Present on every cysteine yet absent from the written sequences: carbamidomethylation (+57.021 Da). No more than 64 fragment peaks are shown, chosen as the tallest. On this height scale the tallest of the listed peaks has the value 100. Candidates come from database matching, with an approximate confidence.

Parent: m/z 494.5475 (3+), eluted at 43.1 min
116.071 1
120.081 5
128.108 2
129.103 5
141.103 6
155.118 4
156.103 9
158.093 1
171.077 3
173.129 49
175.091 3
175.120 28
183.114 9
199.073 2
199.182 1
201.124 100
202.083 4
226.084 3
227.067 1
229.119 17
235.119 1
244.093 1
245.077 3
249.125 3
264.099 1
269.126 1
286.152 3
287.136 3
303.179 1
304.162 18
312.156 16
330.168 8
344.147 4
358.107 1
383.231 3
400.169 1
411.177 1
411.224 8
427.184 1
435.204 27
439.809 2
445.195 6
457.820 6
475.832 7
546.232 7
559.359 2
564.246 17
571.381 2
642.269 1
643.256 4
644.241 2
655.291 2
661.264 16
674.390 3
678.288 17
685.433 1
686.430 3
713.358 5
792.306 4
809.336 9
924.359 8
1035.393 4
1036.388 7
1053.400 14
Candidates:
1) DITVEDMNEMER	0.99
PTMs: none
Elemental formula: C58H96N16O25S2
Calculated mass: 1480.6174 Da
Explained intensity: 68%
Species: Homo sapiens
Neutral mass: 1480.621 Da
Assignments: 175.120: y1 +R, 304.162: y2 +E, 435.204: y3 +M, 564.246: y4 +E, 678.288: y5 +N, 809.336: y6 +M, 924.359: y7 +D, 1053.400: y8 +E, 229.119: b2 +DI, 330.168: b3 +T, 158.093: y1-NH3, 286.152: y2-H2O, 287.136: y2-NH3, 546.232: y4-H2O, 661.264: y5-NH3, 792.306: y6-NH3, 1035.393: y8-H2O, 312.156: b3-H2O, 411.224: b4-H2O, 655.291: b6-H2O, 201.124: a2, 226.084: internal-NE-H2O, 227.067: internal-ED-H2O, 244.093: internal-NE, 245.077: internal-ED, 344.147: internal-VED, 445.195: internal-TVED

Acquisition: Material from Homo sapiens was analysed. The proteins were cleaved with trypsin. Frag. method: HCD.